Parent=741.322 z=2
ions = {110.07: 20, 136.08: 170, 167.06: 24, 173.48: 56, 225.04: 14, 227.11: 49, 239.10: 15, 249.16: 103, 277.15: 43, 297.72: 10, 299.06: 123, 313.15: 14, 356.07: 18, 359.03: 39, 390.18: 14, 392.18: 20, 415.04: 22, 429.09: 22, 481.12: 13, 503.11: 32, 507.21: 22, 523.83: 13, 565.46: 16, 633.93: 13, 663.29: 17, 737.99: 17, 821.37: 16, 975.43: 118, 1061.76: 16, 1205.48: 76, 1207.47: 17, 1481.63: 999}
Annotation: 227.11 [y2 +HA], 390.18 [y3 +Y], 663.29 [y5 +SW], 975.43 [y8 +PTN], 1205.48 [y10 +DD], 277.15 [b2 +YL], 392.18 [b3 +D], 507.21 [b4 +D], 249.16 [a2], 1481.63 [precursor], 313.15 [int. PTN], 110.07 [immonium H], 136.08 [immonium Y]
Call: YLDDPTNSWYHA
ID confidence: 0.99
Mods: none; Molecular formula: C68H88N16O22; Calculated monoisotopic mass: 1480.6259 Da; Backbone bonds with an ion: 6 of 11; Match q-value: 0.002; Protein match: Homeobox protein DLX-3 (DLX3, O60479); Location: 243-254; Organism: Homo sapiens; Observed mass: 1480.629 Da; Order taken from the database: Y1-L2, P5-N7, S8-W9, H11-A12

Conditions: Sample organism: Homo sapiens. Experimental condition: run type: fraction series; strain: SK-N-MC expressing HLA-A*02:01; material: cells; health: Ewing sarcoma; treatment: untreated; extract: HLA class I peptides (bb7.2 immunoprecipitation); fraction: 1. Keep in mind that nobody digested this sample with a protease before measuring it. Analysis was carried out on Orbitrap Fusion.